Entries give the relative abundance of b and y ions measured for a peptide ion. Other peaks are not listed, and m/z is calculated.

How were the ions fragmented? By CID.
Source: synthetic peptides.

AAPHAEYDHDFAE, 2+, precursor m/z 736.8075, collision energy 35
366.166 = 3 [y3]
377.193 = 3 [b4]
428.185 = 3 [b8^2]
448.230 = 5 [b5]
481.193 = 2 [y4]
496.715 = 3 [b9^2]
513.196 = 1 [y8^2]
554.228 = 17 [b10^2]
577.273 = 4 [b6]
617.244 = 2 [y10^2]
618.252 = 13 [y5]
627.762 = 40 [b11^2]
663.281 = 73 [b12^2]
665.770 = 100 [y11^2]
701.289 = 7 [y12^2]
855.363 = 4 [b8]
896.342 = 5 [y7]
992.422 = 5 [b9]
1025.385 = 6 [y8]
1096.422 = 13 [y9]
1107.449 = 2 [b10]
1233.481 = 4 [y10]
1254.517 = 4 [b11]
1330.533 = 2 [y11]

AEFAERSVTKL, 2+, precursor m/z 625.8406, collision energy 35
201.087 = 8 [b2]
260.197 = 24 [y2]
348.155 = 16 [b3]
361.245 = 24 [y3]
396.188 = 8 [b7^2]
416.748 = 8 [y7^2]
445.722 = 24 [b8^2]
452.267 = 4 [y8^2]
460.313 = 20 [y4]
496.246 = 12 [b9^2]
525.801 = 96 [y9^2]
547.345 = 16 [y5]
548.235 = 16 [b5]
560.293 = 84 [b10^2]
590.322 = 48 [y10^2]
703.446 = 28 [y6]
704.336 = 24 [b6]
791.368 = 20 [b7]
832.489 = 20 [y7]
890.437 = 100 [b8]
903.526 = 12 [y8]
991.484 = 92 [b9]
1050.594 = 24 [y9]
1119.579 = 12 [b10]

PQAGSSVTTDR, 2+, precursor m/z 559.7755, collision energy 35
175.119 = 3 [y1]
226.119 = 28 [b2]
297.156 = 12 [b3]
354.177 = 2 [b4]
391.194 = 3 [y3]
441.209 = 2 [b5]
492.241 = 14 [y4]
511.249 = 5 [y10^2]
528.241 = 1 [b6]
591.310 = 7 [y5]
627.310 = 2 [b7]
678.342 = 12 [y6]
765.374 = 8 [y7]
822.395 = 36 [y8]
893.432 = 100 [y9]
944.432 = 6 [b10]
1021.491 = 6 [y10]

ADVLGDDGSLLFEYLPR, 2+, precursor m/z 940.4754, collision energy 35
272.172 = 16 [y2]
286.140 = 4 [b3]
385.256 = 29 [y3]
399.224 = 5 [b4]
456.245 = 3 [b5]
525.803 = 1 [y8^2]
548.319 = 45 [y4]
571.272 = 5 [b6]
677.362 = 75 [y5]
686.299 = 9 [b7]
712.856 = 1 [y12^2]
741.367 = 2 [y13^2]
743.321 = 4 [b8]
797.909 = 33 [y14^2]
824.430 = 100 [y6]
830.353 = 12 [b9]
847.443 = 9 [y15^2]
943.437 = 1 [b10]
1050.598 = 28 [y8]
1056.521 = 41 [b11]
1137.630 = 11 [y9]
1194.652 = 28 [y10]
1203.589 = 28 [b12]
1309.679 = 18 [y11]
1332.632 = 17 [b13]
1424.706 = 13 [y12]
1481.727 = 38 [y13]
1495.695 = 29 [b14]
1594.811 = 3 [y14]
1608.779 = 46 [b15]
1705.832 = 1 [b16]

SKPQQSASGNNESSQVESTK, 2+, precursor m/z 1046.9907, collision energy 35
335.193 = 3 [y3]
441.246 = 1 [b4]
464.235 = 10 [y4]
563.304 = 9 [y5]
569.304 = 1 [b5]
656.336 = 1 [b6]
691.362 = 4 [y6]
727.373 = 2 [b7]
778.394 = 12 [y7]
814.405 = 2 [b8]
865.426 = 14 [y8]
871.427 = 4 [b9]
879.898 = 2 [b17^2]
890.901 = 2 [y17^2]
939.427 = 100 [y18^2]
985.470 = 3 [b10]
994.469 = 4 [y9]
1003.475 = 4 [y19^2]
1099.513 = 3 [b11]
1108.512 = 9 [y10]
1222.555 = 3 [y11]
1228.555 = 8 [b12]
1279.576 = 18 [y12]
1315.587 = 7 [b13]
1366.608 = 20 [y13]
1402.619 = 4 [b14]
1437.645 = 12 [y14]
1524.677 = 23 [y15]
1530.678 = 8 [b15]
1629.746 = 9 [b16]
1652.736 = 4 [y16]
1758.789 = 6 [b17]
1780.794 = 3 [y17]
1845.821 = 1 [b18]
1877.847 = 7 [y18]

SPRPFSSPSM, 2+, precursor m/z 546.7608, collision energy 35
185.092 = 8 [b2]
237.090 = 7 [y2]
334.143 = 62 [y3]
341.193 = 13 [b3]
380.193 = 2 [b7^2]
421.175 = 16 [y4]
428.719 = 21 [b8^2]
438.246 = 2 [b4]
454.718 = 8 [y8^2]
472.235 = 34 [b9^2]
503.245 = 2 [y9^2]
508.207 = 4 [y5]
585.314 = 13 [b5]
655.276 = 1 [y6]
672.346 = 20 [b6]
752.328 = 15 [y7]
759.378 = 100 [b7]
908.429 = 3 [y8]
943.463 = 18 [b9]

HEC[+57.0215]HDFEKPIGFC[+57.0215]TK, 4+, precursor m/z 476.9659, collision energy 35
248.160 = 3 [y2]
267.109 = 11 [b2]
278.133 = 1 [y4^2]
282.603 = 32 [b4^2]
319.117 = 1 [b7^3]
340.116 = 84 [b5^2]
394.166 = 24 [b9^3]
408.191 = 9 [y3]
409.546 = 4 [y10^3]
411.713 = 41 [y7^2]
413.650 = 17 [b6^2]
427.139 = 4 [b3]
431.861 = 29 [b10^3]
447.888 = 4 [y11^3]
450.868 = 5 [b11^3]
493.575 = 5 [y12^3]
499.891 = 3 [b12^3]
540.281 = 9 [y9^2]
542.219 = 29 [b8^2]
546.918 = 25 [y13^3]
553.234 = 7 [b13^3]
555.260 = 12 [y4]
564.198 = 8 [b4]
586.917 = 5 [b14^3]
589.932 = 13 [y14^3]
590.746 = 8 [b9^2]
612.281 = 100 [y5]
613.816 = 67 [y10^2]
647.288 = 4 [b10^2]
671.329 = 76 [y11^2]
675.798 = 3 [b11^2]
679.225 = 7 [b5]
725.365 = 15 [y6]
739.858 = 4 [y12^2]
749.333 = 11 [b12^2]
819.874 = 3 [y13^2]
822.418 = 32 [y7]
826.294 = 4 [b6]
829.348 = 4 [b13^2]
955.336 = 15 [b7]

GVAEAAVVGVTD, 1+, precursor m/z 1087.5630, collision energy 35
428.214 = 2 [b5]
490.251 = 2 [y5]
499.251 = 4 [b6]
589.319 = 3 [y6]
598.320 = 22 [b7]
660.356 = 2 [y7]
697.388 = 31 [b8]
754.409 = 55 [b9]
853.478 = 100 [b10]
860.436 = 2 [y9]
954.525 = 53 [b11]

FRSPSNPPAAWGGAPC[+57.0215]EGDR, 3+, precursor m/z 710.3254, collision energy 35
244.634 = 1 [b4^2]
304.177 = 1 [b2]
345.172 = 1 [b6^2]
347.167 = 2 [y3]
367.150 = 24 [y6^2]
391.209 = 1 [b3]
393.698 = 2 [b7^2]
402.669 = 4 [y7^2]
442.225 = 3 [b8^2]
459.690 = 3 [y9^2]
476.210 = 4 [y4]
477.743 = 5 [b9^2]
488.262 = 1 [b4]
513.262 = 17 [b10^2]
552.730 = 12 [y10^2]
575.294 = 3 [b5]
588.249 = 7 [y11^2]
606.301 = 54 [b11^2]
623.767 = 4 [y12^2]
634.812 = 36 [b12^2]
636.241 = 12 [y5]
663.323 = 16 [b13^2]
672.294 = 6 [y13^2]
689.337 = 35 [b6]
698.841 = 100 [b14^2]
720.820 = 27 [y14^2]
733.293 = 57 [y6]
777.841 = 4 [y15^2]
786.389 = 2 [b7]
804.331 = 6 [y7]
827.383 = 3 [b16^2]
861.352 = 21 [y8]
869.884 = 3 [y17^2]
883.442 = 2 [b8]
891.904 = 2 [b17^2]
913.400 = 4 [y18^2]
918.373 = 37 [y9]
920.415 = 8 [b18^2]
954.479 = 4 [b9]
977.929 = 3 [b19^2]
991.450 = 2 [y19^2]
1025.516 = 9 [b10]
1104.453 = 8 [y10]
1175.490 = 3 [y11]
1211.596 = 2 [b11]
1246.527 = 1 [y12]
1343.580 = 1 [y13]
1396.676 = 4 [b14]

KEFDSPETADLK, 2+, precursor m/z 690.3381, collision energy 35
258.145 = 5 [b2]
260.197 = 30 [y2]
375.224 = 5 [y3]
387.206 = 5 [y7^2]
405.213 = 5 [b3]
446.261 = 4 [y4]
467.711 = 1 [b8^2]
503.230 = 6 [b9^2]
520.240 = 50 [b4]
547.309 = 11 [y5]
560.743 = 2 [b10^2]
607.272 = 11 [b5]
617.285 = 3 [b11^2]
626.291 = 2 [y11^2]
676.351 = 2 [y6]
773.404 = 33 [y7]
833.368 = 9 [b7]
860.436 = 79 [y8]
934.415 = 4 [b8]
975.463 = 19 [y9]
1005.452 = 6 [b9]
1120.479 = 100 [b10]
1122.531 = 56 [y10]
1233.563 = 26 [b11]
1251.574 = 49 [y11]

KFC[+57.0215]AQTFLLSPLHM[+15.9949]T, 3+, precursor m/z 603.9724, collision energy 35
267.101 = 2 [y2]
276.171 = 2 [b2]
307.652 = 17 [y5^2]
351.168 = 18 [y6^2]
368.676 = 2 [b6^2]
404.160 = 8 [y3]
407.710 = 11 [y7^2]
436.201 = 2 [b3]
442.210 = 13 [b7^2]
464.252 = 9 [y8^2]
498.752 = 45 [b8^2]
507.238 = 12 [b4]
517.244 = 5 [y4]
537.786 = 2 [y9^2]
555.294 = 45 [b9^2]
588.310 = 6 [y10^2]
614.297 = 83 [y5]
635.297 = 7 [b5]
647.337 = 4 [b11^2]
652.339 = 1 [y11^2]
701.329 = 100 [y6]
703.879 = 9 [b12^2]
736.345 = 8 [b6]
772.408 = 6 [b13^2]
814.413 = 43 [y7]
841.407 = 2 [y14^2]
845.926 = 10 [b14^2]
883.413 = 22 [b7]
927.497 = 9 [y8]
996.497 = 26 [b8]
1109.581 = 8 [b9]
1196.613 = 4 [b10]

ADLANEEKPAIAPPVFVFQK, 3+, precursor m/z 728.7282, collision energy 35
300.155 = 3 [b3]
371.193 = 3 [b4]
422.240 = 2 [y3]
432.753 = 5 [y7^2]
481.279 = 100 [y8^2]
485.235 = 5 [b5]
516.797 = 17 [y9^2]
520.256 = 2 [b10^2]
521.308 = 3 [y4]
573.340 = 2 [y10^2]
576.798 = 10 [b11^2]
612.317 = 34 [b12^2]
614.278 = 4 [b6]
657.384 = 6 [y12^2]
660.843 = 7 [b13^2]
668.377 = 7 [y5]
721.432 = 2 [y13^2]
743.321 = 7 [b7]
758.904 = 1 [b15^2]
767.445 = 2 [y6]
785.953 = 7 [y14^2]
850.475 = 5 [y15^2]
864.498 = 23 [y7]
871.416 = 3 [b8]
881.972 = 2 [b17^2]
907.496 = 16 [y16^2]
943.015 = 10 [y17^2]
961.551 = 85 [y8]
999.557 = 2 [y18^2]
1019.536 = 1 [b19^2]
1032.588 = 11 [y9]
1039.505 = 4 [b10]
1145.672 = 2 [y10]
1152.589 = 9 [b11]
1223.627 = 42 [b12]

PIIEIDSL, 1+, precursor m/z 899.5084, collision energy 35
324.228 = 10 [b3]
447.245 = 1 [y4]
453.271 = 70 [b4]
566.355 = 61 [b5]
576.288 = 10 [y5]
681.382 = 100 [b6]
689.372 = 15 [y6]
768.414 = 64 [b7]